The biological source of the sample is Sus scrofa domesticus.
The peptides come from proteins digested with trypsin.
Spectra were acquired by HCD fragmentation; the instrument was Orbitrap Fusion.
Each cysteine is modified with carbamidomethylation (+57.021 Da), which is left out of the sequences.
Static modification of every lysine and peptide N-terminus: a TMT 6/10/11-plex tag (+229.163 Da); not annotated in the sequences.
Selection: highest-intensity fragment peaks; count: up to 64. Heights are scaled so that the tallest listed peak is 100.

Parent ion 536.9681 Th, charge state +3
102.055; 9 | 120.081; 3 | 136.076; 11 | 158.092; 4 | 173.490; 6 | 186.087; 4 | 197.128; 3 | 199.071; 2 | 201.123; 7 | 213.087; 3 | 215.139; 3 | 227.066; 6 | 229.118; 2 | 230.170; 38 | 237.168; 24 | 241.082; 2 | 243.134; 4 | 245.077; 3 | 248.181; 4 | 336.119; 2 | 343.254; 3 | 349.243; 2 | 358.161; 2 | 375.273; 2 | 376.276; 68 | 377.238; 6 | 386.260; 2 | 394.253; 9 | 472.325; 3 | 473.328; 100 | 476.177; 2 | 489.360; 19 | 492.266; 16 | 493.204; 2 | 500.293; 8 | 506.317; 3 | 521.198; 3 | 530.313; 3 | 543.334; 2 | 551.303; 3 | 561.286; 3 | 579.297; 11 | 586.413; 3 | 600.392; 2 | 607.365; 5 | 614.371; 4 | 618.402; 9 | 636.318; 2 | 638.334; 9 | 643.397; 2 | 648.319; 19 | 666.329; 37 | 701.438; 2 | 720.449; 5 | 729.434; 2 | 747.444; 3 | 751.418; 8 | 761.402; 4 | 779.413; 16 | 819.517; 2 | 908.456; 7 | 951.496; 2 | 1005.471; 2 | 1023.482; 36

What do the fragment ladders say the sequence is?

Precursor m/z 536.9681, charge 3+, neutral mass 1607.882 Da.

With water plus a proton (19.018) as the starting point, the y ladder from the C-terminus reads:
y1 376.276: +357.258 = K(+229.16)
y2 473.328: +97.052 = P
y3 586.413: +113.085 = L/I
y4 701.438: +115.025 = D
Subtract the last y ion from the whole peptide (MH+): 907.45 = unidentified residues

The b ions, taken from the N-terminus, build up from a proton (1.007):
b1 377.238: +376.231 = F with the terminal +229.16
b2 492.266: +115.028 = D
b3 579.297: +87.031 = S
b4 666.329: +87.032 = S
b5 779.413: +113.084 = L/I
b6 908.456: +129.043 = E
b7 1023.482: +115.026 = D
The last b ion falls 567.40 short of MH+ minus water, which corresponds to unidentified residues

This spectrum was matched to FDSSLEDLPK, which has a computed mass of 1607.881 Da. Telling L from I takes more than these masses.

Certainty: 99%
Peak annotations: 376.276 [y1], 473.328 [y2], 237.168 [y2(2+)], 586.413 [y3], 701.438 [y4], 377.238 [b1], 492.266 [b2], 579.297 [b3], 666.329 [b4], 779.413 [b5], 908.456 [b6], 1023.482 [b7], 561.286 [b3-H2O], 648.319 [b4-H2O], 761.402 [b5-H2O], 1005.471 [b7-H2O], 349.243 [a1], 551.303 [a3], 638.334 [a4], 751.418 [a5], 201.123 [int SL], 215.139 [int LE-CO], 227.066 [int ED-H2O], 229.118 [int DL], 243.134 [int LE], 245.077 [int ED], 358.161 [int LED], 102.055 [immonium E], 120.081 [immonium F], 230.170 [whole tag]